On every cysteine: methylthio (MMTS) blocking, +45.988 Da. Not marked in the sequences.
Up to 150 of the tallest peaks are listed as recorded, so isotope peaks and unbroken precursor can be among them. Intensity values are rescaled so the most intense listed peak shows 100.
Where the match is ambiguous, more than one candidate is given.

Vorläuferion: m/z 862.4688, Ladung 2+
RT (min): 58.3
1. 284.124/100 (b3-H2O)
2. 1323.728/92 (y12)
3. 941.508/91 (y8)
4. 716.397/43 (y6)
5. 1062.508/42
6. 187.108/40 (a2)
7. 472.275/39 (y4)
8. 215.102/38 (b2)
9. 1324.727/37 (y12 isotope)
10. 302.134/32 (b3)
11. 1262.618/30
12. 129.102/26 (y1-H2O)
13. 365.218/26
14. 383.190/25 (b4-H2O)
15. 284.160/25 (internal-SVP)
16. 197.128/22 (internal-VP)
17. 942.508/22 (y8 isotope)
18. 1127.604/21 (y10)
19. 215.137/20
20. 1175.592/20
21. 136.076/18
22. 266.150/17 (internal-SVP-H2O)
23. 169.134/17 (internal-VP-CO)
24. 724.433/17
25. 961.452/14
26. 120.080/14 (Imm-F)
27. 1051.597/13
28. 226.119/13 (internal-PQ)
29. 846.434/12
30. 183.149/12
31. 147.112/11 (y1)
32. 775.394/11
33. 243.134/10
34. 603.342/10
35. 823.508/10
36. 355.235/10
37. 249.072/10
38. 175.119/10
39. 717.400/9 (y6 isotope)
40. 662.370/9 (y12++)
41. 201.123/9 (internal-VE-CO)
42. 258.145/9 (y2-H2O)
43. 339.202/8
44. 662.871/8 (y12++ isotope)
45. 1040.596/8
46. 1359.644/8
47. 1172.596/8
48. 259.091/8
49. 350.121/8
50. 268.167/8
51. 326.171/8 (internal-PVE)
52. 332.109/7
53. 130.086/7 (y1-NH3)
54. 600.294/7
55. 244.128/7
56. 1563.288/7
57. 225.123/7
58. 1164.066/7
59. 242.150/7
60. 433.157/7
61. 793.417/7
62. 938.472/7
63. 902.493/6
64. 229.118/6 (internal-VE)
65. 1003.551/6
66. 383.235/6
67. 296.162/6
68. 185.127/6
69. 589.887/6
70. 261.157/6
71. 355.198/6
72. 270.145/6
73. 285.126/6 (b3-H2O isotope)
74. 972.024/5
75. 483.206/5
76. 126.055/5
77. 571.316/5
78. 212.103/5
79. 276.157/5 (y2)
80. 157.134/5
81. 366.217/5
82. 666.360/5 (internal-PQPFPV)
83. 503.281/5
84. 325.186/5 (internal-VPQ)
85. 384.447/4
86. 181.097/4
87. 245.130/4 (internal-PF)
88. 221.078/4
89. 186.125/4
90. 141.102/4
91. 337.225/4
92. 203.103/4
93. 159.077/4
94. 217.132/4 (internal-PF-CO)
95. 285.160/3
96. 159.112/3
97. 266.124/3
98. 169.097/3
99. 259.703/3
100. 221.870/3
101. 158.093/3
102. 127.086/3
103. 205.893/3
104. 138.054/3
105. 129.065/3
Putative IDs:
* DVSVPVSVPQPFPVEK [firm, 99%]
Mods: none
Molecular formula: C80H126N18O24
Error: +2.2 ppm
Explained intensity: 58%
Bonds covered: 9 of 15
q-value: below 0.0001
Protein's organism: Diaphorina citri
Order not shown by the fragments: D1-V2, P5-V6, S7-V8, P9-Q10, P11-F12, P13-V14

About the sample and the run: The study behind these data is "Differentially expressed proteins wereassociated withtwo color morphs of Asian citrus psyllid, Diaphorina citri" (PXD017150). This sample is of Diaphorina citri origin. Digestion was done with trypsin. Spectra from Q Exactive.